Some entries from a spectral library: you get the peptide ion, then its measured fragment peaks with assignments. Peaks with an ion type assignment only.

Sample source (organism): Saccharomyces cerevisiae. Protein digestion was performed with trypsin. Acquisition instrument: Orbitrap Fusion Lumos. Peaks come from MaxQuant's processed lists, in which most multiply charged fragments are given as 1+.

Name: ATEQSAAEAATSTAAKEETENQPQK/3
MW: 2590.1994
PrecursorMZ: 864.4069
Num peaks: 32
201.087 117 AE internal
226.119 251 QP internal
231.098 100 TE internal
240.098 254 EQ-H2O internal
258.109 195 EQ internal
258.143 89 y2-NH3
272.124 132 AAE internal
284.124 254 b3-H2O
343.161 110 AAEA internal
359.159 116 TEQ internal
372.225 773 y3
412.183 168 b4-H2O
414.198 108 y7-NH3^2
430.194 103 b4
499.216 113 b5-H2O
614.327 113 y5
831.405 177 y15^2
844.418 119 y7
866.923 223 y16^2
893.934 134 y17-NH3^2
973.460 177 y8
1038.001 254 y20^2
1102.504 578 y9
1230.595 392 y10
1290.584 127 b14
1301.633 216 y11
1372.663 302 y12
1560.754 302 y14
1803.877 492 y17
1932.919 545 y18
2003.955 999 y19
2162.024 792 y21
Confidence: 0.99

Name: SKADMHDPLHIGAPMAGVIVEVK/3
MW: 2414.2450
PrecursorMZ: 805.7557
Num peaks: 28
228.134 120 AGV internal
242.149 105 IGA internal
246.181 169 y2
357.213 124 y3-H2O
456.229 123 PMAGV internal
474.291 154 y4
587.375 138 y5
743.465 123 y7
785.322 450 b7
814.500 134 y8
995.458 437 b9
1042.592 887 y10
1104.522 400 a10
1113.626 116 y11
1132.516 999 b10
1170.650 683 y12
1245.603 244 b11
1283.733 305 y13
1302.623 282 b12
1345.661 146 a13
1373.657 650 b13
1420.795 157 y14
1729.806 447 b17
1828.877 557 b18
1941.957 247 b19
2170.066 139 b21
2200.111 144 y21
2415.250 236 precursor
Confidence: 0.99

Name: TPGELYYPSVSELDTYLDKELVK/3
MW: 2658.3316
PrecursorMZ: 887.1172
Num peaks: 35
185.092 76 PS internal
199.108 98 b2
217.082 115 SE internal
246.181 80 y2
256.129 106 b3
266.150 82 PSV-H2O internal
284.124 395 PGE internal
284.162 77 PSV internal
357.177 94 a4
359.267 73 y3
367.162 70 b4-H2O
385.173 153 b4
397.210 151 PGEL internal
470.262 96 a5
480.246 110 b5-H2O
498.258 108 b5
554.817 75 y9^2
560.273 139 PGELY internal
616.406 151 y5
643.311 137 b6-H2O
661.322 185 b6
668.875 87 y11^2
731.434 116 y6
806.374 163 b7-H2O
824.384 287 b7
844.516 221 y7
990.458 105 b9-H2O
1007.579 117 y8
1108.627 253 y9
1223.654 482 y10
1336.736 217 y11
1552.814 372 y13
1835.966 999 y16
1999.029 434 y17
2162.098 230 y18
Confidence: 0.99

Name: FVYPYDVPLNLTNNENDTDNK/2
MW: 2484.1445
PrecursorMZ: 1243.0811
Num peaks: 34
219.149 119 a2
233.129 95 YP-CO internal
247.144 150 b2
261.123 89 YP internal
261.156 40 y2
325.188 31 PLN internal
376.151 533 PYD internal
410.208 32 b3
475.220 180 PYDV internal
477.229 43 y4
539.215 110 YPYD internal
539.320 25 PLNLT internal
572.272 22 PYDVP internal
592.261 50 y5
706.295 31 y6
785.350 41 b6
801.372 32 y14^2
835.345 52 y7
856.420 41 a7
866.410 26 b7-H2O
884.419 25 b7
949.389 65 y8
1063.429 98 y9
1147.454 53 y10-NH3
1164.479 219 y10
1277.559 79 y11
1374.579 46 y12-NH3
1391.604 53 y12
1504.679 53 y13
1584.721 300 y14-NH3
1601.744 999 y14
1683.766 35 y15-NH3
1700.808 85 y15
1815.830 26 y16
Confidence: 0.99

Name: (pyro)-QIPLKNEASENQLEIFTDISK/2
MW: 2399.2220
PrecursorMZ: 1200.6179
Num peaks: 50
183.149 184 IP-CO internal
211.144 200 IP internal
216.135 91 y2-H2O
234.145 460 y2
315.130 70 NEA internal
322.177 355 b3
339.240 661 PLK internal
347.230 358 y3
364.152 124 FTD internal
407.267 68 a4
435.264 70 b4
453.284 71 PLKN internal
462.257 279 y4
477.236 113 IFTD internal
563.306 600 y5
582.326 196 PLKNE internal
653.363 385 PLKNEA internal
659.389 135 b6-H2O
660.374 121 b6-NH3
668.332 126 b12^2
677.400 195 b6
710.374 999 y6
724.874 119 b13^2
806.441 228 b7
823.457 572 y7
877.480 145 b8
952.500 495 y8
1065.584 358 y9
1079.559 106 y19-H2O^2
1093.552 87 b10
1193.643 172 y10
1207.598 193 b11
1307.685 383 y11
1335.652 276 b12
1431.713 84 b13-NH3
1436.727 200 y12
1448.739 124 b13
1505.750 75 y13-H2O
1523.761 659 y13
1560.757 102 b14-NH3
1577.782 403 b14
1594.798 596 y14
1672.843 85 b15-H2O
1690.867 181 b15
1705.834 105 y15-H2O
1723.843 380 y15
1819.885 90 y16-H2O
1837.889 742 y16
1947.961 145 y17-H2O
2158.092 162 y19-H2O
Confidence: 0.99